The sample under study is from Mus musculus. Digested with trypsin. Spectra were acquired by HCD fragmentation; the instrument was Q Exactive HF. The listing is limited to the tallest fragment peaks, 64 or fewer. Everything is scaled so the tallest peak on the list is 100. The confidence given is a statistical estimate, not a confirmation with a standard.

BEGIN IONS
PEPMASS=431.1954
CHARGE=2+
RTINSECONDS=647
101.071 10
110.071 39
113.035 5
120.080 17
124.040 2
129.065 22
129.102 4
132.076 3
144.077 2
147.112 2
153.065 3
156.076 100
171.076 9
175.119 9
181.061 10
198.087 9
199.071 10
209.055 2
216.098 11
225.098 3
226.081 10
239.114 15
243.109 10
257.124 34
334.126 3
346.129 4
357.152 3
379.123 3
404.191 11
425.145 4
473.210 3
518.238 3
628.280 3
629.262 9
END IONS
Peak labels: y1 +H 156.076, y2 +T 257.124, y3 +F 404.191, y4 +N 518.238, b2 +TN 216.098, y2-H2O 239.114, y5-H2O 628.280, y5-NH3 629.262, b2-H2O 198.087, b2-NH3 199.071, internal NQ 243.109, internal NQN 357.152, imm(Q) 101.071, imm(H) 110.071, imm(F) 120.080
Leading candidate: TNQNFTH
Confidence in the match: secure, 99%
Modified residues: none | Formula: C36H52N12O13 | Theoretical neutral mass: 860.3777 Da | Precursor mass error: -1.7 ppm | Share of listed intensity explained: 73% | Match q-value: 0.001 | Protein: NACHT, LRR and PYD domains-containing protein 3 (Nlrp3, Q8R4B8) | Location: 907-913 | Protein's organism: Mus musculus